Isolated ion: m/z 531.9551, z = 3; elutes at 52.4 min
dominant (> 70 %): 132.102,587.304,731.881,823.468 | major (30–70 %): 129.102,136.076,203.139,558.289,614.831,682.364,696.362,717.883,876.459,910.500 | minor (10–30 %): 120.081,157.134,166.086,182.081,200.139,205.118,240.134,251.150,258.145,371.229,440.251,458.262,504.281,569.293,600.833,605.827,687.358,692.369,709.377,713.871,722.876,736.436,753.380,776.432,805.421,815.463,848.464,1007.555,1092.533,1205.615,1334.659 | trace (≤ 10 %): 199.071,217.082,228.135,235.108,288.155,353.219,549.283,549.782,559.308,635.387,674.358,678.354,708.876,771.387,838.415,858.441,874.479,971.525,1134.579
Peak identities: 587.304 is b5; 132.102 is y1; 731.881 is b13 2+; 823.468 is y7; 696.362 is b12 2+; 558.289 is b10 2+; 136.076 is immonium Y; 203.139 is y2; 910.500 is y8; 614.831 is b11 2+; 722.876 is b13-H2O 2+; 569.293 is b5-H2O; 736.436 is y6; 687.358 is b12-H2O 2+; 240.134 is b2-H2O; 371.229 is b3; 504.281 is y9 2+; 1007.555 is y9; 1205.615 is y11-H2O; 440.251 is b4-H2O; 605.827 is b11-H2O 2+; 258.145 is b2; 458.262 is b4; 753.380 is b7-H2O; 235.108 is YA internal; 635.387 is y5; 199.071 is SE-H2O internal; 559.308 is a5; 549.782 is b10-H2O 2+ iso1; 549.283 is b10-H2O 2+; 217.082 is SE internal; 353.219 is b3-H2O; 771.387 is b7
Sequence: KELSEPSSTRIYAI
Probability: 99%
Modified residues: none
Calculated monoisotopic mass: 1592.8410 Da
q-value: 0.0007
Neutral mass: 1592.843 Da
Order not shown by the fragments: K1-E2

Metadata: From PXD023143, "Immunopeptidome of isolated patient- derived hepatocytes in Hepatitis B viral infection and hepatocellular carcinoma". Sampled organism(s): Homo sapiens. The sample: extract: HLA-I bound peptides (immunoprecipitation). Protease: none. Instrument: Orbitrap Fusion Lumos, HCD.